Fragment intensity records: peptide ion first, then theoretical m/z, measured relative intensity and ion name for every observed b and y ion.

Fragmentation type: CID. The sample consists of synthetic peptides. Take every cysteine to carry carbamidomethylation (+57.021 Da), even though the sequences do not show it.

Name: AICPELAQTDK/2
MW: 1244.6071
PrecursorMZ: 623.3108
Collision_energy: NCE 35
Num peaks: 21
185.128 1 b2
262.140 1 y2
338.187 1 y6^2
345.159 22 b3
363.187 2 y3
402.709 1 y7^2
442.212 1 b4
451.235 1 y8^2
491.246 3 y4
531.250 100 y9^2
562.283 4 y5
571.254 1 b5
675.367 2 y6
684.339 3 b6
755.376 3 b7
804.410 1 y7
883.434 3 b8
901.463 68 y8
984.482 1 b9
1061.493 15 y9
1099.509 1 b10

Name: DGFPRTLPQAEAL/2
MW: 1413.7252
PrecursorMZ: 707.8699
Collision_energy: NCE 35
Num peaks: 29
203.139 1 y2
320.124 1 b3
332.182 1 y3
394.208 1 b7^2
403.219 1 y4
417.177 1 b4
499.785 1 y9^2
506.764 1 b9^2
531.277 1 y5
542.283 7 b10^2
548.311 9 y10^2
573.278 1 b5
606.804 27 b11^2
621.846 2 y11^2
628.330 28 y6
642.323 100 b12^2
650.356 3 y12^2
674.326 1 b6
741.414 1 y7
787.410 30 b7
842.462 1 y8
884.462 1 b8
998.563 1 y9
1012.521 6 b9
1083.558 5 b10
1095.616 4 y10
1212.601 6 b11
1242.684 1 y11
1283.638 1 b12

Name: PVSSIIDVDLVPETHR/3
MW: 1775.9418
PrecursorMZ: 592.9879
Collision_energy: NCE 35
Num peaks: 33
175.119 1 y1
197.128 4 b2
207.116 1 y3^2
284.160 2 b3
312.178 1 y2
320.164 31 y5^2
369.698 5 y6^2
371.193 1 b4
413.226 5 y3
426.240 2 y7^2
484.277 5 b5
533.288 5 y9^2
542.268 6 y4
597.361 3 b6
639.321 100 y5
647.344 14 y11^2
703.886 3 y12^2
712.388 6 b7
738.389 10 y6
747.402 10 y13^2
790.918 87 y14^2
801.922 1 b15^2
811.456 3 b8
840.452 8 y15^2
851.473 3 y7
926.483 23 b9
966.500 4 y8
1039.567 23 b10
1065.569 1 y9
1138.635 5 b11
1180.596 1 y10
1293.680 1 y11
1406.764 1 y12

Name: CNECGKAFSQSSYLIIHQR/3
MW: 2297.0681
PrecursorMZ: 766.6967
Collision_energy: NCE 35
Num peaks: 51
275.081 4 b2
277.164 6 y4^2
303.178 19 y2
333.706 4 y5^2
375.139 2 b6^2
390.248 9 y6^2
404.123 14 b3
440.236 57 y3
471.780 12 y7^2
484.192 6 b8^2
515.296 9 y8^2
527.708 3 b9^2
553.320 70 y4
558.812 3 y9^2
564.154 13 b4
591.737 5 b10^2
621.176 10 b5
622.841 12 y10^2
635.253 11 b11^2
666.357 100 y11^2
666.405 100 y5
678.769 6 b12^2
739.891 24 y12^2
749.271 71 b6
760.301 6 b13^2
775.410 5 y13^2
779.489 54 y6
816.843 11 b14^2
820.308 8 b7
867.968 22 y15^2
873.385 11 b15^2
929.927 7 b16^2
942.552 34 y7
967.376 15 b8
998.456 28 b17^2
1012.505 30 y17^2
1029.584 22 y8
1054.408 13 b9
1062.485 15 b18^2
1069.526 7 y18^2
1116.616 23 y9
1182.467 11 b10
1244.675 4 y10
1269.499 5 b11
1331.707 3 y11
1356.531 3 b12
1519.594 2 b13
1549.812 1 y13
1632.678 3 b14
1745.762 2 b15
1858.846 1 b16

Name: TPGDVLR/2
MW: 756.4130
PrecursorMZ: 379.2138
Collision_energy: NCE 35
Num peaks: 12
175.119 3 y1
199.108 10 b2
256.129 1 b3
280.164 1 y5^2
288.203 3 y2
328.690 100 y6^2
387.271 6 y3
470.225 1 b5
502.298 5 y4
559.320 42 y5
583.309 1 b6
656.373 6 y6

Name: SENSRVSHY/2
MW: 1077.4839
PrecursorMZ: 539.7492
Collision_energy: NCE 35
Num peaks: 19
182.081 5 y1
217.082 3 b2
319.140 13 y2
331.125 2 b3
331.174 2 y5^2
374.690 2 y6^2
406.172 18 y3
418.157 14 b4
431.712 51 y7^2
449.212 100 b8^2
496.233 19 y8^2
505.241 5 y4
574.258 7 b5
661.342 10 y5
673.326 28 b6
748.374 12 y6
760.358 46 b7
862.417 18 y7
897.417 16 b8